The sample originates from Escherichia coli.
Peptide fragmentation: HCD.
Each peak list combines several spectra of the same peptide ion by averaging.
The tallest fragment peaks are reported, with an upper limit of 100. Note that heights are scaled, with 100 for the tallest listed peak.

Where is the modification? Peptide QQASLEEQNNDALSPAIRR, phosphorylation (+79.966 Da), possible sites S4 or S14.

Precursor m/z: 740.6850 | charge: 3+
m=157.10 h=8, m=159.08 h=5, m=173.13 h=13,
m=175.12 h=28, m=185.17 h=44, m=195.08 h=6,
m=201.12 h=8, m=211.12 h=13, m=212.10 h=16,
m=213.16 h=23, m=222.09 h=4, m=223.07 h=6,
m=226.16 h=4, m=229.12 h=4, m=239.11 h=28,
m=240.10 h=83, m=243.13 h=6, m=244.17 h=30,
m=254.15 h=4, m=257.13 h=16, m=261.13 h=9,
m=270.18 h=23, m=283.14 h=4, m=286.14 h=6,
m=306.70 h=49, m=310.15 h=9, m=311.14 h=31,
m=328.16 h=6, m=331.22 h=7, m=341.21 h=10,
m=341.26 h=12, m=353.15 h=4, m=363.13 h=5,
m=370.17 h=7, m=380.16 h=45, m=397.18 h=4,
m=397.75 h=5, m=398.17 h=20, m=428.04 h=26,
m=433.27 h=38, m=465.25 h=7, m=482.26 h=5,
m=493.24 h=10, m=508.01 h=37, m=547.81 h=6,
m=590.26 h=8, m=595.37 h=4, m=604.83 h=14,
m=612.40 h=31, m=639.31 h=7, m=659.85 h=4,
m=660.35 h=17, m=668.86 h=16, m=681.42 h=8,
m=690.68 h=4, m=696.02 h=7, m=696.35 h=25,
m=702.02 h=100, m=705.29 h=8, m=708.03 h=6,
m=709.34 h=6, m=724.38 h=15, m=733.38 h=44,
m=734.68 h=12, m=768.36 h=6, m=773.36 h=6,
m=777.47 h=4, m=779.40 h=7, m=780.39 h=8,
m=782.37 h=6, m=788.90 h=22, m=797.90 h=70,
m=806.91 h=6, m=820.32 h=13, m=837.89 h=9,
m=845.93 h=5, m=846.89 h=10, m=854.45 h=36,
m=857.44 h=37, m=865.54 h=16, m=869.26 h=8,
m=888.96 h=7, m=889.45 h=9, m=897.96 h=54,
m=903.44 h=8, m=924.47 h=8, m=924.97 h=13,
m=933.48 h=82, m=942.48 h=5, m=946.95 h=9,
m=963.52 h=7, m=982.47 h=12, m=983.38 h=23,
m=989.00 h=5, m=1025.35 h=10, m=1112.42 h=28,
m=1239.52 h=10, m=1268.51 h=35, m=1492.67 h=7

ion(s): y14(2+) at 846.89, y15(2+) at 903.44 and y8 at 963.52 | fits: S14 | does not fit: S4. Answer: S14 (QQASLEEQNNDALS[+79.9663]PAIRR).

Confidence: firm, 99%
Annotated peaks:
b2-NH3	240.10
y17-H3PO4(2+)	933.48
y14-H3PO4(2+)	797.90
y16-H3PO4(2+)	897.96
y5(2+)	306.70
y13-H3PO4(2+)	733.38
y8-H3PO4(2+)	433.27
y15-H3PO4(2+)	854.45
b3-NH3	311.14
y5	612.40
y1	175.12
b2-H2O	239.11
b4-NH3	398.17
y8-H3PO4	865.54
y12-H3PO4(2+)	668.86
b2	257.13
y11-H3PO4(2+)	604.83
internal SL-CO	173.13
prec-H2O(3+)	734.68
y17(2+)	982.47
b11-H2O	1239.52
y14(2+)	846.89
y6-H3PO4(2+)	341.21
b3-H2O	310.15
y14-H2O(2+)	837.89
y16(2+)	946.95
y15(2+)	903.44
y6-H3PO4	681.42
internal SL	201.12
y2	331.22
b6-H2O	639.31
y8	963.52
y6	779.40
y13-H2O(2+)	773.36
internal LE	243.13
y13(2+)	782.37
b3	328.16
y10-H3PO4(2+)	547.81
prec-H3PO4(3+)	708.03
y12-NH3(2+)	709.34
b7-H2O	768.36
y7-H3PO4(2+)	397.75
internal AS	159.08
y8(2+)	482.26
b4-H2O	397.18
y5-NH3	595.37